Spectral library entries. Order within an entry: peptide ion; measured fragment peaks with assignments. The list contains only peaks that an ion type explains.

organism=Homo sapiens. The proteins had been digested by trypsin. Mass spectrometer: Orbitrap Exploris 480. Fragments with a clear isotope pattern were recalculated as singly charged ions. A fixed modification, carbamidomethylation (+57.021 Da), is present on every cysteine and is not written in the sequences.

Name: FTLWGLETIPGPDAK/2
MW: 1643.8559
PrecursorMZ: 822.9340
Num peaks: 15
159.093 22 Imm-W
201.124 11 y2-NH3
231.113 15 b2-H2O
249.124 12 b2
300.157 15 int GLE
344.199 24 b3-H2O
548.293 10 b4
584.306 100 y6
697.394 10 y7
798.445 11 y8
927.486 22 y9
1040.568 17 y10
1097.590 63 y11
1215.667 29 b11
1283.675 41 y12
Confidence: 0.99

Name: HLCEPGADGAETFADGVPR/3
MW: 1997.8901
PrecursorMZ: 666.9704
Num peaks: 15
175.120 28 y1
272.173 68 y2
428.264 62 y4
540.225 61 b4
543.290 67 y5
694.300 31 b6
761.397 83 y7
765.338 55 b7
862.448 87 y8
880.365 36 b8
937.387 100 b9
991.489 53 y9
1008.424 78 b10
1137.469 50 b11
1238.516 32 b12
Confidence: 0.99